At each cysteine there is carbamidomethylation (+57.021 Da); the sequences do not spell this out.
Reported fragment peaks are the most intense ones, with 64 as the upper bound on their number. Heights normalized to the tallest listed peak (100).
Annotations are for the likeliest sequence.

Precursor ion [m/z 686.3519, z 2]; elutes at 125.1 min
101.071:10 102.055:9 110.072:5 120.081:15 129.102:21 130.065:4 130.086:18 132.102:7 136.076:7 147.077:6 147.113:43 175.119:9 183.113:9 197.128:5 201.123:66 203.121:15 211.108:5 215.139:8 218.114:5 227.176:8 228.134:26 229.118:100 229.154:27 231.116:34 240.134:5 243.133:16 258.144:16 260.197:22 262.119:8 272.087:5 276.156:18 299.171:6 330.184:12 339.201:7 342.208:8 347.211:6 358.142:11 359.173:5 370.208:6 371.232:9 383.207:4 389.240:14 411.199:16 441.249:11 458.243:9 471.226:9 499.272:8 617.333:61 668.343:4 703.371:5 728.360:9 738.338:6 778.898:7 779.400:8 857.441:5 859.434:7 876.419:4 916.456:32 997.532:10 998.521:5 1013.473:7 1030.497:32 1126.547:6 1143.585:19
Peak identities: imm(Q) 101.071, imm(E) 102.055, y1-H2O 129.102, y1-NH3 130.086, y1 147.113, a2 201.123, b2-H2O 211.108, int EL-CO 215.139, int LN 228.134, b2 229.118, int EL 243.133, y2 260.197, int PME 358.142, y3-H2O 371.232, y3 389.240, int PMEI 471.226, y5 617.333, y6-NH3 728.360, b7-NH3 738.338, y7 859.434, y8 916.456, y9-NH3 1013.473, y9 1030.497, y10-NH3 1126.547, y10 1143.585
Proposed peptide: VELNGNQPMEIK, probability 99%
Precursor error: +2.1 ppm
Matched intensity: 61%
Backbone bonds with an ion: 8 of 11
Protein match: Ubiquitin-like modifier-activating enzyme 1 (UBA1, P22314)
Precursor neutral mass: 1370.689 Da

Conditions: Source organism: Homo sapiens. Recorded for this sample: material: peripheral blood mononuclear cell nuclear extract; treatment: none (nuclear proteome); extract: nuclear extract, FASP digest; method: label-free, SAX fractionation; fraction: SAX pH 11. Note that fragmentation was by HCD.